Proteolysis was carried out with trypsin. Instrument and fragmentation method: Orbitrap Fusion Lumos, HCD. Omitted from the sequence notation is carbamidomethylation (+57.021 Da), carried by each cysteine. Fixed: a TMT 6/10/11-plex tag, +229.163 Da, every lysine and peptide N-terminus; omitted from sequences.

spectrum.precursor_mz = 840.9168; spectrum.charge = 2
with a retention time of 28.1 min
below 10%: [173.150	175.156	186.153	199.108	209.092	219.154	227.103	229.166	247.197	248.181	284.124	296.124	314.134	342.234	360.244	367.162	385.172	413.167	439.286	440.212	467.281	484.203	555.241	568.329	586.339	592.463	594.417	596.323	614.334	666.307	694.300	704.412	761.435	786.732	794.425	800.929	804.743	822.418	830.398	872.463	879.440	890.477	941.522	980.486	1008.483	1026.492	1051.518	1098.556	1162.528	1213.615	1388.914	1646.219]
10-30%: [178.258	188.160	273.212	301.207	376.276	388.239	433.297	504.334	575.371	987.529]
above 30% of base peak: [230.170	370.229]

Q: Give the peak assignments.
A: 199.108 int. PE-CO, 209.092 int. PE-H2O, 227.103 int. PE, 230.170 cleaved tag, 273.212 a1+, 284.124 int. PEG, 301.207 b1+, 370.229 b2-H3PO4+, 376.276 y1+, 413.167 int. EPEG, 433.297 y2+, 440.212 a2+, 467.281 b3-H3PO4+, 484.203 int. PEGEA, 504.334 y3+, 555.241 int. PEGEAA, 575.371 y4+, 596.323 b4-H3PO4+, 666.307 a4+, 694.300 b4+, 704.412 y5+, 761.435 y6+, 822.418 b6-H3PO4+, 872.463 y7-H2O+, 879.440 b7-H3PO4+, 890.477 y7+, 987.529 y8+, 1008.483 b8-H3PO4+, 1098.556 y9-H2O+, 1213.615 y10+

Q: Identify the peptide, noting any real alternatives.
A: AS(+79.97)PEPEGEAAGK (0.99)

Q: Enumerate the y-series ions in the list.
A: y1, y2, y3, y4, y5, y6, y7, y8 and y10.

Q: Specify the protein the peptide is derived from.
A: Interferon regulatory factor 2-binding protein 1 (IRF2BP1, Q8IU81), residues 383 to 394.